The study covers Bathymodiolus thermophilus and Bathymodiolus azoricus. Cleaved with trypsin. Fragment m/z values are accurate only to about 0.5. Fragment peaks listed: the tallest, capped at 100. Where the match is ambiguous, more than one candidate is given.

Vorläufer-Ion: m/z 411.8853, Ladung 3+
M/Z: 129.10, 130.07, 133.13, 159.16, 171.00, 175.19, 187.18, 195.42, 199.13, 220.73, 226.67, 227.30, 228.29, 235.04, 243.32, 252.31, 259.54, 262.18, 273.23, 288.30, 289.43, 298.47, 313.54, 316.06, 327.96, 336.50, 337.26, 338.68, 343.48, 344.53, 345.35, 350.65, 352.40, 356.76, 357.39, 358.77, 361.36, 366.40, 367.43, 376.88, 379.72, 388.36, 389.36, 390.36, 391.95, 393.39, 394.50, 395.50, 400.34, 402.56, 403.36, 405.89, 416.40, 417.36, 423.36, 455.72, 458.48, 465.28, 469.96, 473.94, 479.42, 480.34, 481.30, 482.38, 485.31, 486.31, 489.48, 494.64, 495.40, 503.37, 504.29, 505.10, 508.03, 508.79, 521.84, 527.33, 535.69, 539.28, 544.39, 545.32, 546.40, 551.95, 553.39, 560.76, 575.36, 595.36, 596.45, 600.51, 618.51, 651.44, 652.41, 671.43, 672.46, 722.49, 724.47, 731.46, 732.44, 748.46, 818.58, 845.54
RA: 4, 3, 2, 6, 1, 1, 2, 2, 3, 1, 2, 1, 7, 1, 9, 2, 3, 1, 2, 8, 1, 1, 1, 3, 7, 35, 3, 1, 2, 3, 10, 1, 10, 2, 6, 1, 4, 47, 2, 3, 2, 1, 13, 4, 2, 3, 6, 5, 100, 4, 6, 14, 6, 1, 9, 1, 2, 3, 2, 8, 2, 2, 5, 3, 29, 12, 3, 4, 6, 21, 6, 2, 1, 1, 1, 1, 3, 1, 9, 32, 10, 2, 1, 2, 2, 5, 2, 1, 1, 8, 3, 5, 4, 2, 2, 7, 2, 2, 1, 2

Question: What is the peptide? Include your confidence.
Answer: KVGMEWNTIR, 0.99

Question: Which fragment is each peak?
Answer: 288.30 y2; 389.36 y3; 503.37 y4; 345.35 y5^2+; 228.29 b2; 416.40 b4; 545.32 b5; 273.23 b5^2+; 731.46 b6; 366.40 b6^2+; 423.36 b7^2+; 473.94 b8^2+; 485.31 y4-H2O; 336.50 y5-H2O^2+; 544.39 y9-H2O^2+; 405.89 precursor-H2O^3+; 159.16 immonium W; 390.36 y3 iso1; 417.36 b4 iso1; 504.29 y4 iso1; 546.40 b5 iso1; 732.44 b6 iso1

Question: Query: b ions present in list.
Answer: b2, b4, b5, b6, b7 and b8.